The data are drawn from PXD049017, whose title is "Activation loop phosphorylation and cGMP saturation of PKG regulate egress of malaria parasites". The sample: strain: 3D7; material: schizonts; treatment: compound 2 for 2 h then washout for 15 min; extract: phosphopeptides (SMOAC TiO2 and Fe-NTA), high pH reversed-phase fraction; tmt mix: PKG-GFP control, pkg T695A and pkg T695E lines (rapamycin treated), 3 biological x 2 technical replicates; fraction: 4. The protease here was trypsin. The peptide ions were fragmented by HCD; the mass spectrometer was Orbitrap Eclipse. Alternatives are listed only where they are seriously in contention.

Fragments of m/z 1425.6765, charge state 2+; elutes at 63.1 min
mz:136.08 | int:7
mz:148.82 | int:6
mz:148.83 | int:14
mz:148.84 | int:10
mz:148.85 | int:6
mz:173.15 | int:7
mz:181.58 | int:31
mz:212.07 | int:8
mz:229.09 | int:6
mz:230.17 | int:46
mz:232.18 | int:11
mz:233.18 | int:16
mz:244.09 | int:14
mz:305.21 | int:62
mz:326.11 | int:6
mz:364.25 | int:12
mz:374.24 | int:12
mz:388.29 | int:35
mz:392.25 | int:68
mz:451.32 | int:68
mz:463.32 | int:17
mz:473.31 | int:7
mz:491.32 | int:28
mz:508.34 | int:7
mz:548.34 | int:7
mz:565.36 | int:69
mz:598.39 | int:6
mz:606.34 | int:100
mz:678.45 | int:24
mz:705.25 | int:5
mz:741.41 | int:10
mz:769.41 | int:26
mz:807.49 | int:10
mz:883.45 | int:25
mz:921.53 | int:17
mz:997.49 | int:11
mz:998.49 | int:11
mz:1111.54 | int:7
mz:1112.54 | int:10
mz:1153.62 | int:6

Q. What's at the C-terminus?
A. Lysine [K].

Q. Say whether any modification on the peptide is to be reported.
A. Yes. The peptide carries the following: a TMTpro tag on the N-terminus and a TMTpro tag on K19.

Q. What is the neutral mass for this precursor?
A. Taking the proton mass 1.00728 off the m/z and then multiplying by 2 gives 2849.338 Da.

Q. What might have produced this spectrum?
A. (+304.21)-SVDYNNNNNENDTMNEINK(+304.21) (prob. 0.99)

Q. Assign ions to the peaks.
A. {"immonium Y": 136.08, "NN internal": 229.09, "NE internal": 244.09, "cleaved tag": 305.21, "a1": 364.25, "b1": 392.25, "y1": 451.32, "a2": 463.32, "b2-H2O": 473.31, "b2": 491.32, "y2-NH3": 548.34, "y2": 565.36, "b3": 606.34, "y3": 678.45, "a4": 741.41, "b4": 769.41, "y4": 807.49, "b5": 883.45, "y5": 921.53, "b6": 997.49, "b6 isotope": 998.49, "b7": 1111.54, "y7": 1153.62}

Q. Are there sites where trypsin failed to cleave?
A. Zero missed sites.